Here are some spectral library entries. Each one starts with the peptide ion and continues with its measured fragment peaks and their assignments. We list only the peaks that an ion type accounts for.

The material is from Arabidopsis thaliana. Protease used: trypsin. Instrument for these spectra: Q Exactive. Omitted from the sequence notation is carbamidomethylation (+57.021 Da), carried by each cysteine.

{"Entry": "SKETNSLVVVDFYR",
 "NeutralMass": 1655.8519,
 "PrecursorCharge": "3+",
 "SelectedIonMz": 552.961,
 "mzs": [485.254, 560.263, 600.281, 629.288, 647.301, 699.353, 760.387, 798.412, 841.445, 859.453, 897.486],
 "intensities": [46.14, 9.95, 68.75, 29.17, 24.48, 100.00, 32.13, 94.43, 12.45, 35.06, 50.00],
 "assignment": ["y3", "b5", "y4", "b6-H2O", "b6", "y5", "b7", "y6", "b8-H2O", "b8", "y7"]}
Estimated confidence: 0.99

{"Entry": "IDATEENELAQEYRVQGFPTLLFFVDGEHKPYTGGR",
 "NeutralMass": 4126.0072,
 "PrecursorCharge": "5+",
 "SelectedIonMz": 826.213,
 "mzs": [458.241, 512.237, 537.271, 551.277, 608.795, 632.320, 650.328, 658.324, 678.694, 731.857, 756.310, 773.336, 778.422, 805.395, 861.937, 884.369, 902.378, 915.481, 918.480, 928.809, 969.001, 971.833, 973.967, 1014.518, 1017.528, 1038.192, 1047.498, 1075.888, 1101.552, 1119.572, 1137.541, 1146.549, 1194.583, 1216.577, 1315.648, 1462.712],
 "intensities": [5.31, 2.10, 4.70, 17.72, 18.70, 3.46, 46.75, 29.32, 16.27, 63.57, 2.35, 2.71, 12.95, 100.00, 49.66, 5.26, 13.57, 10.62, 24.69, 10.16, 15.66, 19.32, 12.92, 46.85, 50.29, 84.47, 13.77, 26.54, 18.35, 9.30, 11.61, 5.80, 6.59, 20.37, 12.09, 11.42],
 "assignment": ["y8(2+)", "b5-H2O", "y14(3+)", "y10(2+)", "y11(2+)", "y6-H2O", "y6", "y12(2+)", "y18(3+)", "y13(2+)", "b7-NH3", "b7", "y7", "y14(2+)", "y15(2+)", "b8-H2O", "b8", "y8", "y16(2+)", "y24(3+)", "y17(2+)", "y25(3+)", "b17(2+)", "y26(3+)", "y18(2+)", "y27(3+)", "b18(2+)", "y28(3+)", "y10", "y20(2+)", "b20-H2O(2+)", "b20(2+)", "b21-NH3(2+)", "y11", "y12", "y13"]}
Estimated confidence: 0.99